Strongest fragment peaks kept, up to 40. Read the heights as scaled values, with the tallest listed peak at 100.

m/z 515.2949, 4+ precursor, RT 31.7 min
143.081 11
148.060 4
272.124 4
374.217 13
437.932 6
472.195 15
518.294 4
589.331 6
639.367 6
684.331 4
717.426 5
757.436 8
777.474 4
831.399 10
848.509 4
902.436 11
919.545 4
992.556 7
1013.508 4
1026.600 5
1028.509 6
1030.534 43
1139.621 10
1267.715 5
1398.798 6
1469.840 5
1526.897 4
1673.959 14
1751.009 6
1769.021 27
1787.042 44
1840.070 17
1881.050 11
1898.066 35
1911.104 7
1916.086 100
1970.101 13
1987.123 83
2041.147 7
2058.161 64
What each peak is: {"y1 +E": 148.060, "y4 +KNK": 518.294, "y5 +A": 589.331, "y6 +K": 717.426, "y8 +FQ": 992.556, "y9 +F": 1139.621, "y10 +K": 1267.715, "y13 +LRH": 1673.959, "y14 +L": 1787.042, "y15 +E": 1916.086, "y15^3": 639.367, "y16 +A": 1987.123, "b2 +AA": 143.081, "b3 +E": 272.124, "b8": 919.545, "b12": 1469.840, "b16": 1911.104, "y14-H2O": 1769.021, "y15-H2O": 1898.066, "y16-NH3": 1970.101, "precursor": 2058.161}
Likeliest peptide: AAELLRHKFFQKAKNKE
Estimated probability: 99%
Mods: none; Elemental formula: C94H152N28O24; Error: -1.4 ppm; Share of listed intensity explained: 71%; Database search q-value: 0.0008; Source protein: Serine/threonine-protein kinase OSR1 (OXSR1, O95747); Protein positions: 282-298; Taxon: Homo sapiens; Neutral mass: 2057.150 Da; Residues whose order the peaks leave open: L5-H7, F10-Q11, K14-K16

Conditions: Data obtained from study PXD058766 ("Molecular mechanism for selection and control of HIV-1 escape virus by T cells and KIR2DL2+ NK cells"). The study covers Homo sapiens and Human immunodeficiency virus 1. Sample conditions: strain: CD4.221-C*12:02; material: B lymphoblastoid cells; treatment: HIV-1 NL4-3 PolV472A infection; genotype: virus Pol V472A mutant; time: 3 days post infection; extract: HLA class I peptides (W6/32 immunoprecipitation); fraction: odd fraction pool. The analysis was done without digesting the sample with a protease. The peptides were measured on Q Exactive HF.